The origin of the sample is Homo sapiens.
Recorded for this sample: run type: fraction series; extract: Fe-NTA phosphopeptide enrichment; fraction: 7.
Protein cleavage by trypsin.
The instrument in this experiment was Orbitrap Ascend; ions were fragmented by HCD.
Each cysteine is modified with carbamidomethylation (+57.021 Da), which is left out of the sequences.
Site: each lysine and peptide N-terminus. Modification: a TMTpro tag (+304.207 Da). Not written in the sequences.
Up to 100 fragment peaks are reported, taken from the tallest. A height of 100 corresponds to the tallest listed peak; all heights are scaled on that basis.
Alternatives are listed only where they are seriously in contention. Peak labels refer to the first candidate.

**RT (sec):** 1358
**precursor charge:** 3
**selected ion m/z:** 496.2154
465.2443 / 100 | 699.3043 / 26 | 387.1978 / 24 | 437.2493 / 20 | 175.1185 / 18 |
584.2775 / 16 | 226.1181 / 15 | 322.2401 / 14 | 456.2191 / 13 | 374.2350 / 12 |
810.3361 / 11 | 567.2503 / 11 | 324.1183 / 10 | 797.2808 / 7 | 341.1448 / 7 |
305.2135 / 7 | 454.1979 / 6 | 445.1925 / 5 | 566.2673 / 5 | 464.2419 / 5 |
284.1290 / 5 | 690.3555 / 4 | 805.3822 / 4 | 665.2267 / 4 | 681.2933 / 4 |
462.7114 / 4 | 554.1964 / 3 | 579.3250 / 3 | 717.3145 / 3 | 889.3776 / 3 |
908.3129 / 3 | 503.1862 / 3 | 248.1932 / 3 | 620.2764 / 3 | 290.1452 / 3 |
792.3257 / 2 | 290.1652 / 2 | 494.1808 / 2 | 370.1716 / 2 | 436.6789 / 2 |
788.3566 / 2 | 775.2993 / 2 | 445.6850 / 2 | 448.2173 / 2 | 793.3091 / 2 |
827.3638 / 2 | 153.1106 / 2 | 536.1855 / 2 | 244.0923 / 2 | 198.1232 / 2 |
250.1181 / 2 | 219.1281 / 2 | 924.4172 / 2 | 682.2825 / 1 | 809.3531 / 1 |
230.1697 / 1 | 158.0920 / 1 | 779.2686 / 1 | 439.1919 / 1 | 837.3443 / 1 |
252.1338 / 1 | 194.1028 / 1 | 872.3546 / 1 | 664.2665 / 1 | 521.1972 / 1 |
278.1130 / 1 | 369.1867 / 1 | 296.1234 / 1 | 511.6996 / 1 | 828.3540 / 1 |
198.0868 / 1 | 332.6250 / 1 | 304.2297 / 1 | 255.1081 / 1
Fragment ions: [(175.1185, "y1 +R"), (290.1452, "y2 +D"), (387.1978, "y3 +P"), (194.1028, "y3^2+"), (554.1964, "y4 +S(ph)"), (797.2808, "y6 +DQ"), (511.6996, "y8^2+ +PQ"), (465.2443, "b1 +C"), (690.3555, "b3 +PQ"), (805.3822, "b4 +D"), (158.0920, "y1-17"), (369.1867, "y3-18"), (370.1716, "y3-17"), (456.2191, "y4-98"), (536.1855, "y4-18"), (584.2775, "y5-98"), (665.2267, "y5-17"), (332.6250, "y5-18^2+"), (699.3043, "y6-98"), (779.2686, "y6-18"), (827.3638, "y7-98"), (908.3129, "y7-17"), (924.4172, "y8-98"), (462.7114, "y8-98^2+"), (503.1862, "y8-17^2+"), (788.3566, "b4-17"), (437.2493, "a1"), (198.1232, "int. PQ-28"), (226.1181, "int. PQ"), (244.0923, "int. QD"), (341.1448, "int. PQD"), (305.2135, "intact tag")]
Possible peptides:
1. CPQDQS(ph)PDR (very strong)
Elemental formula: C50[13C]7H93N16[15N]2O24PS | Calculated monoisotopic mass: 1485.6244 Da | Mass error: -0.0 ppm | Explained intensity: 68% | Bonds covered: 7 of 8 | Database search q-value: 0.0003 | From protein: GDNF-inducible zinc finger protein 1 (GZF1, Q9H116) | Protein's organism: Homo sapiens | Precursor neutral mass: 1485.624 Da